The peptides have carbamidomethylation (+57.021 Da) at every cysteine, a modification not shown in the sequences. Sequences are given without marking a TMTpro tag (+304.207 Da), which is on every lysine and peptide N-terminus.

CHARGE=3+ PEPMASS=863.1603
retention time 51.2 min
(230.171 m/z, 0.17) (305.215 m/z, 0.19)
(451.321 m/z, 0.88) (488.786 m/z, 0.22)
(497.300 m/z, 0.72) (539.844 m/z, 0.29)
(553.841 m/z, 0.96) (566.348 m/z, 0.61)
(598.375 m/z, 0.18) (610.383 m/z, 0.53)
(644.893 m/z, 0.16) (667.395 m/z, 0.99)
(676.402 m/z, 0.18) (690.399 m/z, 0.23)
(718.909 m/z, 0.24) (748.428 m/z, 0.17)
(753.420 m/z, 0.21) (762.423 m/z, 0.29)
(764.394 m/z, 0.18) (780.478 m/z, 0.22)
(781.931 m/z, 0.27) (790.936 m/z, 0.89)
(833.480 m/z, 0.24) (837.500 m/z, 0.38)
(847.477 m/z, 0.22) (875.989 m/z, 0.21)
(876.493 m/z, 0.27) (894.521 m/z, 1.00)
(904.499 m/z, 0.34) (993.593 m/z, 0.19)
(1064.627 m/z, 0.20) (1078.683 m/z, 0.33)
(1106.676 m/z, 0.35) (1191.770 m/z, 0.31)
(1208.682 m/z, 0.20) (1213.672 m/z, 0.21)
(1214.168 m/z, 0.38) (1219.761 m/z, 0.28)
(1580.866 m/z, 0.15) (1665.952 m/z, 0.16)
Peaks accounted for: {"y1": 451.32, "y2": 566.35, "y3": 667.40, "y4": 780.48, "y5": 837.50, "y6": 894.52, "y8": 1064.63, "y10": 1208.68, "b2": 598.38, "b6": 993.59, "b6^2+": 497.30, "b7": 1106.68, "b7^2+": 553.84, "b8": 1219.76, "b8^2+": 610.38, "b9^2+": 690.40, "b10^2+": 718.91, "b11^2+": 762.42, "b12": 1580.87, "b12^2+": 790.94, "b13^2+": 847.48, "b14^2+": 875.99, "b15^2+": 904.50, "b6-NH3^2+": 488.79, "b11-H2O^2+": 753.42, "b12-H2O^2+": 781.93, "a7": 1078.68, "a8": 1191.77, "whole tag": 305.22, "b14^2+ 13C": 876.49}
Candidates, best first:
- HRPQVAIICGSGLGGLTDK 0.99
Formula: C100[13C]14H193N29[15N]4O32S
Monoisotopic mass: 2586.4561 Da
Cleavages seen: 14 of 18
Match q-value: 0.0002
Organism: Homo sapiens
Observed mass: 2586.459 Da
Residues whose order the peaks leave open: H1-R2, P3-A6

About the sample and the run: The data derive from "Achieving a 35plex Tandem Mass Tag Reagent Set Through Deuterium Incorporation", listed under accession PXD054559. The biological source of the sample is Homo sapiens. Conditions of this sample: material: cells. The digesting enzyme was trypsin. Ion dissociation was performed by HCD.